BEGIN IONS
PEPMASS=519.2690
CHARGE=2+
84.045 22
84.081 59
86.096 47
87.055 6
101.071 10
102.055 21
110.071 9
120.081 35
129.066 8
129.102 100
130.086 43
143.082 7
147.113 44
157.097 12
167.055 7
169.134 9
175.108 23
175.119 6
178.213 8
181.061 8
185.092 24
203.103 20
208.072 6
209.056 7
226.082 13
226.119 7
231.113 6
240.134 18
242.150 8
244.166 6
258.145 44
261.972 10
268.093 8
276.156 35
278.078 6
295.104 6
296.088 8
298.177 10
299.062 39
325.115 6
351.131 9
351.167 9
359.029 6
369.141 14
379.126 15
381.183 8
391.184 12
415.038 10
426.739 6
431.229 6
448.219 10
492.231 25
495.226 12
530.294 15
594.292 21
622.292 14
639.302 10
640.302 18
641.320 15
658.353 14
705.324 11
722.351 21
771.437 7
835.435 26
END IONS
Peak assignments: 147.11 y1 | 381.18 y3 | 495.23 y4 | 594.29 y5 | 722.35 y6 | 835.44 y7 | 203.10 b2 | 129.10 y1-H2O | 130.09 y1-NH3 | 431.23 y4-CH4SO | 530.29 y5-CH4SO | 658.35 y6-CH4SO | 705.32 y6-NH3 | 771.44 y7-CH4SO | 185.09 b2-H2O | 298.18 b3-H2O | 175.11 a2 | 84.05 imm. Q-NH3 | 84.08 imm. K-NH3 | 86.10 imm. L/I | 87.06 imm. N | 101.07 imm. Q
Match: TTIQVNSM(+15.99)K (99%)
PTMs: oxidation on M8 | Molecular formula: C42H76N12O16S | Share of listed intensity explained: 51% | Precursor neutral mass: 1036.523 Da | Stretches of unproven order: S7-M8

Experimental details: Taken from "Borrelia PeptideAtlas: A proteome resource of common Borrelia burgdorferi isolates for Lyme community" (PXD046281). The sample was prepared from Borreliella burgdorferi. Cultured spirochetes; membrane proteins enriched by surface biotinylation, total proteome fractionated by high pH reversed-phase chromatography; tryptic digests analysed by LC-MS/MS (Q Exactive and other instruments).